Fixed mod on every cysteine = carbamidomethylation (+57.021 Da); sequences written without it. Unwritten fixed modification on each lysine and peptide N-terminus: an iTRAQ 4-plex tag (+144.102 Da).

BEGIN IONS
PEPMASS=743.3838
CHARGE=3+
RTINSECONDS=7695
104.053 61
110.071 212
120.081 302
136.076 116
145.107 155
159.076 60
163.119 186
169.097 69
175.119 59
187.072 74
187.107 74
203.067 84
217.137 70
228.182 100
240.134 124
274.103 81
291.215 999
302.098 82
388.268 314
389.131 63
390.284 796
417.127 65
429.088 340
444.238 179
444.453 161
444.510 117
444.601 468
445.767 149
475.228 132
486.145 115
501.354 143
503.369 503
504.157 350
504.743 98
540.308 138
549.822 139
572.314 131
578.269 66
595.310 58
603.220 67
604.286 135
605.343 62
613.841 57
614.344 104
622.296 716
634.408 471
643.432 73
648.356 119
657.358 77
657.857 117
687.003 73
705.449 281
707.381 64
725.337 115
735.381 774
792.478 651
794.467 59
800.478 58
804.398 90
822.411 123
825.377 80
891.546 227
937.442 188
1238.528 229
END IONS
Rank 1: DGGTFISDADDVVSAMIVK, 99%
Modified residues: only the fixed ones
Formula: C91[13C]6H158N22[15N]2O33S
Calculated mass: 2227.1286 Da
Precursor error: +0.4 ppm
Intensity explained: 61%
Cleavages seen: 13 of 18
Protein's organism: Homo sapiens
Measured neutral mass: 2227.130 Da
Residues the ladder does not order: D1-T4, A9-D11
Ion assignments:
M immonium	104.053
F immonium	120.081
whole tag	145.107
internal GT	159.076
internal VS-H2O	169.097
internal DA	187.072
internal VS	187.107
internal SD	203.067
internal SDA	274.103
y1+	291.215
internal DAD	302.098
internal SDAD	389.131
y2+	390.284
internal DADD	417.127
b4+	475.228
y3+	503.369
b5-H2O+	604.286
b5+	622.296
y4+	634.408
y5+	705.449
a6+	707.381
b6+	735.381
y6+	792.478
b7-H2O+	804.398
b7+	822.411
y7+	891.546
b8+	937.442
b11+	1238.528

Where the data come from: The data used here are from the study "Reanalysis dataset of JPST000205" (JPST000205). The analysed material came from Homo sapiens. Sample details: strain: HCT116; material: cells; health: colorectal cancer; itraq mix: metastatic clone (116, 117) vs non-metastatic parent clone (114, 115). The protein sample was treated with trypsin for digestion. The instrument was LTQ Orbitrap Velos.